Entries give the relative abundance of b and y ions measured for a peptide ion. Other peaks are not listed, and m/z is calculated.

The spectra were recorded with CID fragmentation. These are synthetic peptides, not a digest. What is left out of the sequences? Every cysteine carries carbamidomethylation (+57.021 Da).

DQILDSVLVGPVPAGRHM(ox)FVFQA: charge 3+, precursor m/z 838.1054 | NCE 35
244.093;4.2 b2
357.177;7.3 b3
365.182;2.1 y3
448.210;1.0 y7++
464.250;1.0 y4
470.261;6.2 b4
526.261;3.1 y8++
554.771;3.1 y9++
585.288;4.2 b5
590.290;3.1 y10++
611.319;4.2 y5
638.816;12.5 y11++
672.320;7.3 b6
688.351;4.2 y12++
736.877;35.4 y13++
758.354;10.4 y6
765.388;100.0 y14++
771.388;16.7 b7
809.452;33.3 b16++
814.922;60.4 y15++
871.464;74.0 y16++
877.981;4.2 b17++
884.472;15.6 b8
895.413;4.2 y7
920.998;15.6 y17++
951.499;4.2 b18++
964.514;21.9 y18++
983.541;37.5 b9
1022.028;25.0 y19++
1025.033;4.2 b19++
1040.562;13.5 b10
1051.514;4.2 y8
1074.567;9.4 b20++
1078.570;60.4 y20++
1108.536;2.1 y9
1135.112;52.1 y21++
1137.615;3.1 b11
1148.101;13.5 b21++
1179.573;2.1 y10
1199.141;1.0 y22++
1236.683;5.2 b12
1276.625;2.1 y11
1375.694;2.1 y12
1472.747;1.0 y13

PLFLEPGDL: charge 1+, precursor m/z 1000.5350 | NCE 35
358.213;7.0 b3
401.203;10.0 y4
471.297;7.0 b4
530.246;4.0 y5
600.339;100.0 b5
643.330;2.0 y6
697.392;5.0 b6
754.413;4.0 b7
790.398;7.0 y7
869.440;32.0 b8

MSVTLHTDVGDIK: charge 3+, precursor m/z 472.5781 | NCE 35
219.080;5.0 b2
260.197;18.0 y2
442.727;2.0 y8++
443.210;2.0 b8++
492.745;2.0 b9++
499.269;3.0 y9++
531.314;2.0 y5
549.793;15.0 y10++
578.769;15.0 b11++
599.327;47.0 y11++
635.311;1.0 b12++
642.843;100.0 y12++
747.388;2.0 y7

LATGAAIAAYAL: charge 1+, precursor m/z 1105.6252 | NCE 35
485.272;4.0 b6
598.356;4.0 b7
621.361;3.0 y6
669.393;6.0 b8
740.430;18.0 b9
820.456;2.0 y9
903.493;75.0 b10
921.504;1.0 y10
974.531;100.0 b11
992.541;3.0 y11

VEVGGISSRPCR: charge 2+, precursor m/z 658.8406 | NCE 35
229.118;5.0 b2
328.187;1.0 b3
381.687;1.0 y6++
432.202;16.0 y3
438.229;2.0 y7++
466.740;3.0 y8++
495.251;5.0 y9++
544.785;100.0 y10++
555.314;1.0 b6
571.785;2.0 b11++
588.303;2.0 y4
609.306;4.0 y11++
642.346;2.0 b7
675.336;1.0 y5
762.368;2.0 y6
885.479;14.0 b9
932.473;2.0 y8
989.495;2.0 y9
1142.562;3.0 b11

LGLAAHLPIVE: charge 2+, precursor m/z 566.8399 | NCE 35
247.129;31.0 y2
284.197;3.0 b3
355.234;4.0 b4
360.213;2.0 y3
387.237;3.0 b8++
425.245;2.0 y8++
426.271;3.0 b5
443.779;11.0 b9++
457.266;25.0 y4
481.787;7.0 y9++
493.313;82.0 b10++
510.298;17.0 y10++
676.414;24.0 b7
707.409;4.0 y6
773.467;8.0 b8
778.446;9.0 y7
849.483;7.0 y8
886.551;100.0 b9
962.567;2.0 y9
985.619;74.0 b10
1019.588;2.0 y10

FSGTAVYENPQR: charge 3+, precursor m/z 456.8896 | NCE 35
175.119;13.6 y1
200.619;27.3 y3++
235.108;4.5 b2
257.640;18.2 y4++
303.178;4.5 y2
322.162;22.7 y5++
400.230;86.4 y3
403.693;100.0 y6++
464.214;13.6 b5
488.746;4.5 y8++
514.273;63.6 y4
563.282;31.8 b6
643.316;36.4 y5
806.379;13.6 y6

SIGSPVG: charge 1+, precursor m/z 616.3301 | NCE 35
201.123;1.0 b2
258.145;2.0 b3
272.160;100.0 y3
345.177;4.0 b4
359.193;5.0 y4
416.214;24.0 y5
442.230;6.0 b5
529.298;1.0 y6
541.298;36.0 b6

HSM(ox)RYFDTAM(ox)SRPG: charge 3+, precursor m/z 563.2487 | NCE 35
372.134;7.1 b3
416.225;7.1 y4
419.687;7.1 b6++
477.200;71.4 b7++
499.224;35.7 y9++
527.724;21.4 b8++
528.235;7.1 b4
634.298;7.1 y6
636.760;7.1 b10++
658.806;7.1 y11++
732.324;21.4 y12++
735.345;42.8 y7
758.327;14.3 b12++
775.840;100.0 y13++
850.372;7.1 y8

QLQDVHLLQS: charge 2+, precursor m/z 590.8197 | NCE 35
234.108;14.9 y2
242.150;10.6 b2
347.193;6.4 y3
370.208;4.3 b3
417.727;4.3 b7++
460.277;8.5 y4
470.248;2.1 y8++
474.269;19.2 b8++
485.235;4.3 b4
538.298;100.0 b9++
597.336;10.6 y5
696.404;8.5 y6
721.363;4.3 b6
811.431;10.6 y7
834.447;10.6 b7
939.489;14.9 y8
947.531;25.5 b8

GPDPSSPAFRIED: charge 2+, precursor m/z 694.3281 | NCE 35
270.108;15.0 b3
367.161;3.0 b4
376.171;2.0 y3
424.219;2.0 y7++
454.193;6.0 b5
506.746;2.0 b10++
511.251;2.0 y9++
532.273;12.0 y4
541.225;24.0 b6
559.777;100.0 y10++
563.288;5.0 b11++
617.291;8.0 y11++
627.809;46.0 b12++
638.278;5.0 b7
665.817;53.0 y12++
679.341;9.0 y5
709.315;2.0 b8
750.378;4.0 y6
847.431;74.0 y7
856.384;9.0 b9
934.463;24.0 y8
1012.485;6.0 b10
1021.495;8.0 y9
1118.548;48.0 y10
1125.569;8.0 b11
1233.575;8.0 y11

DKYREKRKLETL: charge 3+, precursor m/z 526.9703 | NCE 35
233.150;4.0 y2
362.192;2.0 y3
444.287;49.0 y7++
488.770;100.0 b7++
508.809;4.0 y8++
552.817;3.0 b8++
603.371;4.0 y5
609.359;4.0 b9++
668.391;12.0 y10++
673.881;18.0 b10++
692.336;26.0 b5
724.404;14.0 b11++

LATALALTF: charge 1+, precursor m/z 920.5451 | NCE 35
357.213;3.2 b4
451.255;1.6 y4
470.297;19.4 b5
541.334;62.9 b6
564.339;3.2 y5
635.376;3.2 y6
654.419;100.0 b7
736.424;11.3 y7
755.466;100.0 b8

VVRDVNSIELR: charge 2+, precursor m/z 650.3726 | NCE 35
199.144;1.0 b2
288.203;71.0 y2
355.245;8.0 b3
417.246;4.0 y3
470.272;17.0 b4
506.775;1.0 b9++
530.330;4.0 y4
551.304;7.0 y9++
569.341;3.0 b5
600.838;3.0 y10++
617.362;9.0 y5
683.383;5.0 b6
731.405;15.0 y6
770.416;8.0 b7
830.473;25.0 y7
883.500;14.0 b8
945.500;26.0 y8
1012.542;100.0 b9
1125.626;14.0 b10